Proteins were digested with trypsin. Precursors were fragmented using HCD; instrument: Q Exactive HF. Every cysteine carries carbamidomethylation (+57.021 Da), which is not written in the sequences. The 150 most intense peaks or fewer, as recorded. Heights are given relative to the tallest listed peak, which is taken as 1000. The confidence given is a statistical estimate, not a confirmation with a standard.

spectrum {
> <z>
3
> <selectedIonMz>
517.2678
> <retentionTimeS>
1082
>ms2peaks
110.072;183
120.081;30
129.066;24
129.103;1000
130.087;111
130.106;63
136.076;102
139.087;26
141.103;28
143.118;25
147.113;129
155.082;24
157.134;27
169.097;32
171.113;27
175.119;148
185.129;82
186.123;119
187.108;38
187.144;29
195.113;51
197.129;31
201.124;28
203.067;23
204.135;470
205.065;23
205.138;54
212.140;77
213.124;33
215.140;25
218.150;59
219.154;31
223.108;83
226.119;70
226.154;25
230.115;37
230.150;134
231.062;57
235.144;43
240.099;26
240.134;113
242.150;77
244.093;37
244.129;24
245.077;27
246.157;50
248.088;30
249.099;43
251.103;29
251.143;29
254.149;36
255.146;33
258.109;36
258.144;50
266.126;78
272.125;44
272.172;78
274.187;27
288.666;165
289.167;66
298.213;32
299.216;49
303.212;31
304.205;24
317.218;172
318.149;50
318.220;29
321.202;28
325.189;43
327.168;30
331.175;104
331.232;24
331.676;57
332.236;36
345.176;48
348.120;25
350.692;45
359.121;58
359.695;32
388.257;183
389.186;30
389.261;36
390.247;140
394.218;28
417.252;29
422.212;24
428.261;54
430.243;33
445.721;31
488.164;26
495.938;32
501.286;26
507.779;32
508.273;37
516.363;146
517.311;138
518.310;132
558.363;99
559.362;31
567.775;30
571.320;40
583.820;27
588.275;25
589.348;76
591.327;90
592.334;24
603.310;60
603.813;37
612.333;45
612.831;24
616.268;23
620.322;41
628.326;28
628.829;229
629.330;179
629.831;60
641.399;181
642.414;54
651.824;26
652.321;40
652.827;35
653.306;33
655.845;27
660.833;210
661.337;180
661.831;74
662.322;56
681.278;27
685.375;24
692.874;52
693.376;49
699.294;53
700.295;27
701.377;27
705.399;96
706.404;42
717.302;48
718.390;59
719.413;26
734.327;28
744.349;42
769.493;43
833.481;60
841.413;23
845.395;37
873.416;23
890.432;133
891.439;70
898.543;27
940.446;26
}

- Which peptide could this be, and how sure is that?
    TKDDQEKM[Oxidation]GIALGK (secure)

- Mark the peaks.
  129.103	y1-H2O
130.087	y1-NH3
130.106	y1-H2O iso1
147.113	y1
186.123	y2-H2O
187.108	y2-NH3
204.135	y2
205.138	y2 iso1
212.140	b2-H2O
213.124	b2-NH3
230.150	b2
242.150	int. GIA
298.213	int. IAL
317.218	y3
318.149	int. M[Oxidation]GI
318.220	y3 iso1
327.168	b3-H2O
345.176	b3
359.121	int. DDQ
388.257	y4
389.186	int. M[Oxidation]GIA
389.261	y4 iso1
417.252	y8 2+
488.164	int. DDQE
495.938	p-CH4SO 3+
558.363	y6
559.362	y6 iso1
603.310	y11 2+
603.813	y11 2+ iso1
628.829	y12-CH4SO 2+
629.330	y12-CH4SO 2+ iso1
629.831	y12-CH4SO 2+ iso2
641.399	y7-CH4SO
651.824	y12-H2O 2+
652.321	y12-NH3 2+
652.827	y12-NH3 2+ iso1
660.833	y12 2+
661.337	y12 2+ iso1
699.294	b6-H2O
700.295	b6-H2O iso1
705.399	y7
706.404	y7 iso1
717.302	b6
769.493	y8-CH4SO
833.481	y8
845.395	b7

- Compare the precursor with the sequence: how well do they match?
  Referenced to the computed m/z of 517.2679, the error is -0.1 ppm.

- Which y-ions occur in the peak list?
  y1, y2, y3, y4, y6, y7, y8, y11 and y12.

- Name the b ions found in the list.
  b2, b3, b6 and b7.

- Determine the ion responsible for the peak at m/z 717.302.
  For m/z 717.302, the assignment is b6: the first 6 residues (TKDDQE), charge 1+.